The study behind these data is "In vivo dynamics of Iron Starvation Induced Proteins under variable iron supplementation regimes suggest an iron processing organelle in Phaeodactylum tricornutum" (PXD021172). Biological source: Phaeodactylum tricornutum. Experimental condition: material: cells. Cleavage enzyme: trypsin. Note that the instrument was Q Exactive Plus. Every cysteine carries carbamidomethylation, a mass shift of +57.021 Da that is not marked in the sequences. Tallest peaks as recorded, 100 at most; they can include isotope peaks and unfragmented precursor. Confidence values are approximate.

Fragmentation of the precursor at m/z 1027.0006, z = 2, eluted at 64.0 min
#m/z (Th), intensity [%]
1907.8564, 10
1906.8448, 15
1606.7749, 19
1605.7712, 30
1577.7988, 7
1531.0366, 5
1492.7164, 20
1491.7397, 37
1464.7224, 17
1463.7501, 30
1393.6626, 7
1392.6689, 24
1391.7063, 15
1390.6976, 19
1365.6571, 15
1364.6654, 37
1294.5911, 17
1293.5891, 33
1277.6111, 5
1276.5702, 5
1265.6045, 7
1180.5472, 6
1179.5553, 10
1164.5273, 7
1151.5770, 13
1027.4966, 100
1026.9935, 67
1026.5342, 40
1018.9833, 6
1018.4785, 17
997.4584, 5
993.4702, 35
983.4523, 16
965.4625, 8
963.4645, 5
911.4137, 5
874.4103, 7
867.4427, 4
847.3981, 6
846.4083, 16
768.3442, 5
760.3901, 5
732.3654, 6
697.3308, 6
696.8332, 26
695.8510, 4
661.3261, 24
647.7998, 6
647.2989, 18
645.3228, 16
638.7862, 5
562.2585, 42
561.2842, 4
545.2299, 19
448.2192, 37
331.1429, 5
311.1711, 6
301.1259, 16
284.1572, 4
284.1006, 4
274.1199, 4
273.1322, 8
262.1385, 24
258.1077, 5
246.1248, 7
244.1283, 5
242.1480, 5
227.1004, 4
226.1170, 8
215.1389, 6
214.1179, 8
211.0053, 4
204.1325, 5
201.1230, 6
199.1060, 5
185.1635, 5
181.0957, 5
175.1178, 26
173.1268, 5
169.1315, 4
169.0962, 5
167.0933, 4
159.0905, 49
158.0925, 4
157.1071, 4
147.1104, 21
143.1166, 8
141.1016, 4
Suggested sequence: RPEYVSNFWNVVNWDK
Estimated confidence: very high
Modified residues: none
Monoisotopic mass: 2051.9854 Da
Explained intensity: 68%
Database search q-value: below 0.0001
From protein: Superoxide dismutase (PTTT1_LOCUS13902, A0A8J9S3M0)
Protein positions: 182-197
Neutral mass: 2051.987 Da
Order taken from the database: R1-V5
Assigned peaks: y(1) at 147.1104, y(2) at 262.1385, y(3) at 448.2192, y(4) at 562.2585, y(5) at 661.3261, y(6) at 760.3901, b(5) at 645.3228, b(6) at 732.3654, b(7) at 846.4083, b(8) at 993.4702, b(9) at 1179.5553, b(10) at 1293.5891, b(10)^2+ at 647.2989, b(11) at 1392.6689, b(11)^2+ at 696.8332, b(12) at 1491.7397, b(13) at 1605.7712, b(15) at 1906.8448, y(2)-H2O at 244.1283, y(4)-NH3 at 545.2299, b(10)-NH3 at 1276.5702, b(10)-NH3^2+ at 638.7862, a(10) at 1265.6045, a(11) at 1364.6654, precursor-NH3^2+ at 1018.4785, precursor^2+ at 1026.9935, internal-PE-CO at 199.1060, internal-NV at 214.1179, internal-PE at 227.1004, internal-WN-CO at 273.1322, internal-WN at 301.1259, immonium W at 159.0905, b(10)^2+ isotope at 647.7998, b(11)^2+ isotope at 697.3308, precursor-NH3^2+ isotope at 1018.9833, precursor^2+ isotope at 1027.4966, b(10) isotope at 1294.5911, a(11) isotope at 1365.6571, b(11) isotope at 1393.6626, b(13) isotope at 1606.7749, b(15) isotope at 1907.8564